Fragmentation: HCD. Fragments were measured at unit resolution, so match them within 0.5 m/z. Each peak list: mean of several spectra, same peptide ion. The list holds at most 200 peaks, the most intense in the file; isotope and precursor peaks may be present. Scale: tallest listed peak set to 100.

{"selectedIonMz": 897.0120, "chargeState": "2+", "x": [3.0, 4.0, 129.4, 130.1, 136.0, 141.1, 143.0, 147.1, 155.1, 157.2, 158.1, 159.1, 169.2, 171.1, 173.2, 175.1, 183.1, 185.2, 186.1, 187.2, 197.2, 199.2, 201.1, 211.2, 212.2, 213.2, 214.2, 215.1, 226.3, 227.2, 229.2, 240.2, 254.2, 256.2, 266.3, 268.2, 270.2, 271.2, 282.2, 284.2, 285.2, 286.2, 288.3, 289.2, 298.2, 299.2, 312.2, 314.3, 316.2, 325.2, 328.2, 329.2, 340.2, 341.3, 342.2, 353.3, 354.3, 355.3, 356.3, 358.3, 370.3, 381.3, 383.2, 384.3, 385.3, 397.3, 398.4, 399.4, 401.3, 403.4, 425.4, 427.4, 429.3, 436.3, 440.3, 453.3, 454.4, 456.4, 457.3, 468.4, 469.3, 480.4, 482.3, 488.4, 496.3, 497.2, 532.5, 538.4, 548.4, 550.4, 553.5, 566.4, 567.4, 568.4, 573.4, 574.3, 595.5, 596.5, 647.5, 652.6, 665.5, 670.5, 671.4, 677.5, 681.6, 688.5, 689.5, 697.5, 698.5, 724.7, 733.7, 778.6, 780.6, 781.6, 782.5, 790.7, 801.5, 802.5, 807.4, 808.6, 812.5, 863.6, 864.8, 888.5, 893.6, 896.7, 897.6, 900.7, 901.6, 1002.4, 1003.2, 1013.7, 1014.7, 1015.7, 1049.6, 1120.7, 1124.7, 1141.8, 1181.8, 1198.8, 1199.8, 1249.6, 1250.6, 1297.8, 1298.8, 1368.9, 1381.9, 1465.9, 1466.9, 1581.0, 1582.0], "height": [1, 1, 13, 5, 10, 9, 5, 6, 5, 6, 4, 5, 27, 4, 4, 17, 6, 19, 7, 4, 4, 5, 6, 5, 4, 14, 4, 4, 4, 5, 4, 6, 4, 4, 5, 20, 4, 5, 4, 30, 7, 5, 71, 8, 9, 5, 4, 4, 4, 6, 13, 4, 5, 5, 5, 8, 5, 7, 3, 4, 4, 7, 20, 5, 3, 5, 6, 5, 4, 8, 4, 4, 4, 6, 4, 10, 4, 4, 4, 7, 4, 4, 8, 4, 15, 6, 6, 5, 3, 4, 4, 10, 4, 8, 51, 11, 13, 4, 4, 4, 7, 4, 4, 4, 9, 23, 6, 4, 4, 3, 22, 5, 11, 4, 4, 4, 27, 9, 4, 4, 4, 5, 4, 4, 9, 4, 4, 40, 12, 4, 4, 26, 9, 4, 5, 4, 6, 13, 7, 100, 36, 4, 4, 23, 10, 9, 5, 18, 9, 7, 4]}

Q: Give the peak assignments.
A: 157.2 (y1-18), 175.1 (y1), 185.2 (a2), 213.2 (b2), 271.2 (y2-17), 288.3 (y2), 328.2 (b3), 397.3 (a4), 403.4 (y3), 425.4 (b4), 468.4 (a5), 496.3 (b5), 497.2 (b5+i), 573.4 (y5), 574.3 (y5+i), 595.5 (b6), 596.5 (b6+i), 652.6 (b7), 670.5 (y6-18), 688.5 (y6), 689.5 (y6+i), 733.7 (y14^2), 780.6 (b8), 781.6 (b8+i), 801.5 (y7), 802.5 (y7+i), 893.6 (b9), 900.7 (y8), 901.6 (y8+i), 1013.7 (y9), 1014.7 (y9+i), 1124.7 (y10-17), 1141.8 (y10), 1198.8 (y11), 1199.8 (y11+i), 1297.8 (y12), 1298.8 (y12+i), 1368.9 (y13), 1465.9 (y14), 1466.9 (y14+i), 1581.0 (y15), 1582.0 (y15+i)

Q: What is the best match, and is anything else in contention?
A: IVDPAVGQIVIDGIDIR, 99%

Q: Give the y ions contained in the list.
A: y1, y2, y3, y5, y6, y7, y8, y9, y10, y11, y12, y13, y14 and y15.

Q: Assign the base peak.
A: At m/z 1198.8 the ion is y11, which denotes the last 11 residues (GQIVIDGIDIR), charge 1+.

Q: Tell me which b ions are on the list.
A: b2, b3, b4, b5, b6, b7, b8 and b9.